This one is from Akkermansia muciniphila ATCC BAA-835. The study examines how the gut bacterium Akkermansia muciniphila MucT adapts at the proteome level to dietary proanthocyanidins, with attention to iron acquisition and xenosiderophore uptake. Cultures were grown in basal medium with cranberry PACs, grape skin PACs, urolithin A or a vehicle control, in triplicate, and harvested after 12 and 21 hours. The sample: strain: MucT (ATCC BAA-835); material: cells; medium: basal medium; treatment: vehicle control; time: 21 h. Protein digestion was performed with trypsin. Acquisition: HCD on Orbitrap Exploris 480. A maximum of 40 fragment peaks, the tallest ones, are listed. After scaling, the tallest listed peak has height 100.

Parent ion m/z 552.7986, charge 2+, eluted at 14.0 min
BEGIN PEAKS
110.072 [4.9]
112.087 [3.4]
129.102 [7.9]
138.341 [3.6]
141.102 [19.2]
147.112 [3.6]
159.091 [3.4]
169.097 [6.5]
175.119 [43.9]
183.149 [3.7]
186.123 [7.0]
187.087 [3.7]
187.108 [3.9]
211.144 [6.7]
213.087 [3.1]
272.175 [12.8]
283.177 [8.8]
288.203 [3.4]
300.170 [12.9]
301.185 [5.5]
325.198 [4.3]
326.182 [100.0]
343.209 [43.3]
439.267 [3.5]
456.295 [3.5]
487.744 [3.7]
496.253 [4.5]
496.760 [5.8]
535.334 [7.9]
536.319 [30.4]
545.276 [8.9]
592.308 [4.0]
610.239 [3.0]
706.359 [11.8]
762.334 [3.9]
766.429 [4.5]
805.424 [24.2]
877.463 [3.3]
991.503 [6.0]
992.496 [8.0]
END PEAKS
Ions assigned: 147.112 [y1 +K]; 592.308 [y5]; 706.359 [y6 +N]; 805.424 [y7 +V]; 991.503 [y8 +W]; 496.253 [y8++]; 300.170 [b2 +IW]; 129.102 [y1-H2O]; 487.744 [y8-NH3++]; 272.175 [a2]; 159.091 [immonium W]
First choice: IWVNGKEMK
Probability correct: 0.99
Modified residues: none; Molecular formula: C50H81N13O13S; Cleavages seen: 5 of 8; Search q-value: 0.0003; From protein: beta-N-acetylhexosaminidase (Amuc_1924, B2UNM1); Observed mass: 1103.583 Da; Residues the ladder does not order: G5-M8